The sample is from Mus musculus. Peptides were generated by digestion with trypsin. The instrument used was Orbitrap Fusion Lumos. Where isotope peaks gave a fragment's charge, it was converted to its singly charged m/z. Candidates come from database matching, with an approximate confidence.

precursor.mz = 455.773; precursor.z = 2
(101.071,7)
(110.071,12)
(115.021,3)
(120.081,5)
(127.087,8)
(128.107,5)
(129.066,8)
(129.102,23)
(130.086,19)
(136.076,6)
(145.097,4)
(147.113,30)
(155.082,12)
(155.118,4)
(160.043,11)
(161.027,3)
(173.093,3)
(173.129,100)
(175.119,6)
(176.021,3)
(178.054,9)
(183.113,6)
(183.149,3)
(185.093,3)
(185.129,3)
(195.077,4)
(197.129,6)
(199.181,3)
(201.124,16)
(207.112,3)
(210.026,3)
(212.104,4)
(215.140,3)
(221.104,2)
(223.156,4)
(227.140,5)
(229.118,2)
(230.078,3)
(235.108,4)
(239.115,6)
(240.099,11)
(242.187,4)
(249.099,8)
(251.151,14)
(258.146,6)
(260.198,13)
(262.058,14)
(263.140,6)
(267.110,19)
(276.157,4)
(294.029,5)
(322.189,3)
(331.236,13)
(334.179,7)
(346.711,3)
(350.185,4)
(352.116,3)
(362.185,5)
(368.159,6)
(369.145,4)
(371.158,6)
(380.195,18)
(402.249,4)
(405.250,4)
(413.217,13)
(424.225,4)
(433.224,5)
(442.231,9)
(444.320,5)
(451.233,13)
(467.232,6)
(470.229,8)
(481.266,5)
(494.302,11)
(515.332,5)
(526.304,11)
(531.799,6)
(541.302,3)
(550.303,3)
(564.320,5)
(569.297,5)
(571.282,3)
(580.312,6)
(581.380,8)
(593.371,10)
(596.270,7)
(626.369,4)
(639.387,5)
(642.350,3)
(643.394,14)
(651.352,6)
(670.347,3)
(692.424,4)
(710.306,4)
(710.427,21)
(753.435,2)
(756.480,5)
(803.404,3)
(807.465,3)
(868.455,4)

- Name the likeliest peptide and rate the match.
  TVEHLAIK - 0.99

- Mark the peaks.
  imm(H) 110.071
y1-H2O 129.102
y1-NH3 130.086
y1 147.113
a2 173.129
b2-H2O 183.113
b2 201.124
y2-H2O 242.187
y2 260.198
internal HLA 322.189
y3 331.236
y6-H2O²⁺ 346.711
internal EHL-H2O 362.185
internal EHL 380.195
y7²⁺ 405.250
y4 444.320
internal EHLA 451.233
b4 467.232
b5 580.312
y5 581.380
b6 651.352
y6 710.427

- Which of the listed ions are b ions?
  b2, b4, b5 and b6.

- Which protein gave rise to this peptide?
  Nucleolar RNA helicase 2 (Ddx21, Q9JIK5), residues 482 to 489.

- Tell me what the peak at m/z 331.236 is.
  m/z 331.236, ion y3, the last 3 residues (AIK), charge 1+.

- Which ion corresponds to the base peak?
  That peak, m/z 173.129, is a2: the first 2 residues (TV), charge 1+, minus CO.